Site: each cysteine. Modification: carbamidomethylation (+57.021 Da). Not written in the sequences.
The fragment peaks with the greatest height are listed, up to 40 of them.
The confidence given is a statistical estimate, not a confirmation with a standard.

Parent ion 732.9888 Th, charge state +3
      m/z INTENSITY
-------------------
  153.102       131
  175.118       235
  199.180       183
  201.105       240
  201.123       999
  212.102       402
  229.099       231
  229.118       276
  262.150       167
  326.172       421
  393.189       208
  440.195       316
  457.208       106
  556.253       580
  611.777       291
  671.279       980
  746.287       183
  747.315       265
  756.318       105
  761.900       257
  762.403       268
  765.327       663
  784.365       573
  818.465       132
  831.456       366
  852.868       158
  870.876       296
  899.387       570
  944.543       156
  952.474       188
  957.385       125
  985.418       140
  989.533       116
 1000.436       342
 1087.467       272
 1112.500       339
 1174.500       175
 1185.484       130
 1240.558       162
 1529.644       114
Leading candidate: DLPMPNPGGGSSSTDIDYMSR (confidence 99%)
Elemental formula: C90H141N25O35S2
Share of listed intensity explained: 70%
Backbone bonds with an ion: 14 of 20
Order not fixed by the main ion series: D1-L2, P5-N6, P7-S11
What each peak is: 175.118 [y1] | 201.105 [PM-CO internal] | 201.123 [a2] | 212.102 [PN internal] | 229.099 [PM internal] | 229.118 [b2] | 262.150 [y2] | 326.172 [b3] | 393.189 [y3] | 440.195 [PMPN internal] | 457.208 [b4] | 556.253 [y4] | 671.279 [y5] | 756.318 [y15-H2O^2+] | 765.327 [y15^2+] | 784.365 [y6] | 870.876 [y17^2+] | 899.387 [y7] | 1000.436 [y8] | 1087.467 [y9] | 1174.500 [y10] | 1529.644 [y15]

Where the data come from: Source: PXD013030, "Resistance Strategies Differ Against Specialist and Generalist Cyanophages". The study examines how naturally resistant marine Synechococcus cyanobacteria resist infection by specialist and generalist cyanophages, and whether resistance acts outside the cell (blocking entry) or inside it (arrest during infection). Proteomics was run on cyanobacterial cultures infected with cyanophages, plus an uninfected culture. Sample conditions: organism: Synechococcus; treatment: cyanophage infection. The protein sample was treated with trypsin for digestion. MS instrument: Q Exactive | fragmentation: HCD.